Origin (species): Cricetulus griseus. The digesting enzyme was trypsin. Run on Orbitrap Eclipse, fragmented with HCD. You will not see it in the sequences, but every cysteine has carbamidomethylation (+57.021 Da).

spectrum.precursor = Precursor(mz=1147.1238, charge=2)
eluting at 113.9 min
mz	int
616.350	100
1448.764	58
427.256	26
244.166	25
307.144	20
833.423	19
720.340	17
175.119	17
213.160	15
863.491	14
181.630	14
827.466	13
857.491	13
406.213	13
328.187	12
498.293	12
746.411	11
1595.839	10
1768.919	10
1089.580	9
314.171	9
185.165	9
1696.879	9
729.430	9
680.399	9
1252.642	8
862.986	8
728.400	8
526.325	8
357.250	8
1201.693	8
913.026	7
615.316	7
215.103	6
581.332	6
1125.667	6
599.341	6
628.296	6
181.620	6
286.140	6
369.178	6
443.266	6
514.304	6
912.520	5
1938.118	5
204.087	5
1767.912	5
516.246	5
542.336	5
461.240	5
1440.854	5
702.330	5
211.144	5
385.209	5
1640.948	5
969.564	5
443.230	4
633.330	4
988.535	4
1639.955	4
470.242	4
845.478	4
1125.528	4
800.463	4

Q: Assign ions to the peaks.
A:
y2: 307.14
y3: 406.21
y5: 616.35
y6: 729.43
y7: 800.46
y8: 857.49
y9: 988.54
y10: 1089.58
y11: 1252.64
y13: 1448.76
y14: 1595.84
y15: 1696.88
y16: 1767.91
b2: 213.16
b4: 427.26
b5: 526.33
b8: 845.48
b7-H2O: 680.40
b8-H2O: 827.47
a2: 185.17
int. IP: 211.14
int. VD: 215.10
int. DVA: 286.14
int. VDV: 314.17
int. LVD: 328.19
int. VDVA: 385.21
int. PVYT: 461.24
int. PIVC: 470.24
y16 13C: 1768.92

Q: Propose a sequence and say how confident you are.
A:
* VLVDVATFPVYTMGAIPIVCK - 99%

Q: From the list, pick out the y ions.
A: y2, y3, y5, y6, y7, y8, y9, y10, y11, y13, y14, y15 and y16.

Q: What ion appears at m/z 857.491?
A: You are looking at y8 at m/z 857.491, which corresponds to the last 8 residues (GAIPIVCK), charge 1+.